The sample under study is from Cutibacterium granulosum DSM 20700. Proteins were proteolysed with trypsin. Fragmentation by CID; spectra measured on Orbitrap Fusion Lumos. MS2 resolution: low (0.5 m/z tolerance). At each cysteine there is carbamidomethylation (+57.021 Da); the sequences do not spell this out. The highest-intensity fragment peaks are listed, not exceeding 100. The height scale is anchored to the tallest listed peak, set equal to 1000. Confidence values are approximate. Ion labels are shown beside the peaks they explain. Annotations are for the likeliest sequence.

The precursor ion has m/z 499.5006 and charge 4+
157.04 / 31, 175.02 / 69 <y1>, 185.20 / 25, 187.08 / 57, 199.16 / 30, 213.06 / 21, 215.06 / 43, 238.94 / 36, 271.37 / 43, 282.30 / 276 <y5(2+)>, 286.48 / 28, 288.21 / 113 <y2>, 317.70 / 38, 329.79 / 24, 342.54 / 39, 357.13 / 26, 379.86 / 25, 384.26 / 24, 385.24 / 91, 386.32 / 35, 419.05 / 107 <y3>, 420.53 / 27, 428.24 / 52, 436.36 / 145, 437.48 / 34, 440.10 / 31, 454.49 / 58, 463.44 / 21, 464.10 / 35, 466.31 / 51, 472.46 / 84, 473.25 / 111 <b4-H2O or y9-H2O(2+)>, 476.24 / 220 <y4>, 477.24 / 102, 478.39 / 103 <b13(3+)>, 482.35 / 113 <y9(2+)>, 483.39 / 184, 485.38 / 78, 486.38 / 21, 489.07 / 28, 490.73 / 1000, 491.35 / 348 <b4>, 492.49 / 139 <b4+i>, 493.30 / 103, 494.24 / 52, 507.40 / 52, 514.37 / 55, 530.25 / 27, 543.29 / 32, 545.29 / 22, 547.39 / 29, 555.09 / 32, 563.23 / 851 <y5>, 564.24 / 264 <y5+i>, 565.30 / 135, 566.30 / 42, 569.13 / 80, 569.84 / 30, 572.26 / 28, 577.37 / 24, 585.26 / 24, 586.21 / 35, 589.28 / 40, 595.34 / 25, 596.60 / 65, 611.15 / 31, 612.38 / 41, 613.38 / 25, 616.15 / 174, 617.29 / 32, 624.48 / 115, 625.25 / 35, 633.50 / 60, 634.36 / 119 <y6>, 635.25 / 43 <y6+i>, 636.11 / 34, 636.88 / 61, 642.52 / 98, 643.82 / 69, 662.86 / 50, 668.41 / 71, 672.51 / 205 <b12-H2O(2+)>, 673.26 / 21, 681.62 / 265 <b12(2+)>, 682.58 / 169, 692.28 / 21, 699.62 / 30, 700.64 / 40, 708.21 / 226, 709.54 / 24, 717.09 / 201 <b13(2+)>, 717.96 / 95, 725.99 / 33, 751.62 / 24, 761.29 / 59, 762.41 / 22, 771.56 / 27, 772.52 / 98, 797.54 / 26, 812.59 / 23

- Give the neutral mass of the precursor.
  Neutral mass = 4 × (m/z − 1.00728) = 1993.973 Da.

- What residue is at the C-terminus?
  It is arginine (R).

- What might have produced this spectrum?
  EFVDPHHGLTDLASGMLR
Chance of being right: 0.99

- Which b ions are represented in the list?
  b4, b12 and b13.

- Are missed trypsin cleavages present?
  It has none.

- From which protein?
  RNA nucleotidyltransferase (L860_06880, A0A9X5LT39), residues 163 to 180 (other genes whose proteins hold it: 1).

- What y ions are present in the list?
  y1, y2, y3, y4, y5, y6 and y9.